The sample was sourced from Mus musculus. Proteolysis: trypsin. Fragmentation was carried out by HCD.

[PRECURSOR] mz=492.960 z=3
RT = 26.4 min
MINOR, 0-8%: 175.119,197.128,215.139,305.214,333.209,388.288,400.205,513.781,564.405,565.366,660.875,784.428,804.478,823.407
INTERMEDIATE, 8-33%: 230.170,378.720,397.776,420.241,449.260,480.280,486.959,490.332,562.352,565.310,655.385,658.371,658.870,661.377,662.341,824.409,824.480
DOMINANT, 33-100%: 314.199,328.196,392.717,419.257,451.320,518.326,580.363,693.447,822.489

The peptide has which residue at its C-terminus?
Residue: lysine (K).

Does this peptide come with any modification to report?
Yes (a TMTpro tag on the N-terminus and a TMTpro tag on K7).

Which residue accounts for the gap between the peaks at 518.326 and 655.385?
Between the peaks lies a gap of 137.059, matching histidine (H), for which the residue mass is 137.059.

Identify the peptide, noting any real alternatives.
[TMTpro]-NVHELEK[TMTpro]
Assignment confidence: 99%

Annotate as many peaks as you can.
451.320 [y1], 580.363 [y2], 693.447 [y3], 822.489 [y4], 480.280 [y5^2], 419.257 [b1], 518.326 [b2], 655.385 [b3], 328.196 [b3^2], 784.428 [b4], 392.717 [b4^2], 449.260 [b5^2], 513.781 [b6^2], 562.352 [y2-H2O], 804.478 [y4-H2O], 490.332 [a2], 486.959 [precursor-H2O^3], 305.214 [tag ion]

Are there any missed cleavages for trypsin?
None present.

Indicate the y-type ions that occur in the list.
y1, y2, y3, y4 and y5.

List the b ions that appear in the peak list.
b1, b2, b3, b4, b5 and b6.

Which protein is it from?
Myosin-6 (Myh6, Q02566), residues 1524 to 1530 (shared; other genes: 2).